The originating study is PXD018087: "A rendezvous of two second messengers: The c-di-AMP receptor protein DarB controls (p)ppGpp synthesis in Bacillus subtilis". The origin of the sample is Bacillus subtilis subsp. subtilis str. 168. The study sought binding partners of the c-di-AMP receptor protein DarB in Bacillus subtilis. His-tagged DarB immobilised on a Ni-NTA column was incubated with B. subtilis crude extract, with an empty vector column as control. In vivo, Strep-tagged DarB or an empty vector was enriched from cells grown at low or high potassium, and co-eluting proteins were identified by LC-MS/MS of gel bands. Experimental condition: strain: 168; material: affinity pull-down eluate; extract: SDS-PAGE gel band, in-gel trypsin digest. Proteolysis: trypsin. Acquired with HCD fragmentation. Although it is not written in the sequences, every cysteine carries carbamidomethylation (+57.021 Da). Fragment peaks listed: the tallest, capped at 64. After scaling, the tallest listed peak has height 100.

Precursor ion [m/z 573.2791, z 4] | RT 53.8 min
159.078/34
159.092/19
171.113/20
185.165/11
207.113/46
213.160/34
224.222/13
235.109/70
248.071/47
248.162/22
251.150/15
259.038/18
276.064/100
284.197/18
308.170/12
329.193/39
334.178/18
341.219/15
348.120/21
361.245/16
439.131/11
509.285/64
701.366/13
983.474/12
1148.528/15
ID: DCYAVLGIIHTCWKPM[Oxidation]PGR - probable
Elemental formula: C101H156N28O27S3
Theoretical neutral mass: 2289.0857 Da
Explained intensity: 51%
Bond coverage: 5 of 18
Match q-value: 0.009
Protein: GTP pyrophosphokinase (relA, O54408)
Protein positions: 277-295
Neutral mass: 2289.087 Da
Fragment assignments:
329.193,y3
701.366,y6
1148.528,y9
276.064,b2
439.131,b3
509.285,y5-CH4SO
248.071,a2
284.197,int AVL
334.178,int YAV
341.219,int AVLG
159.092,Imm-W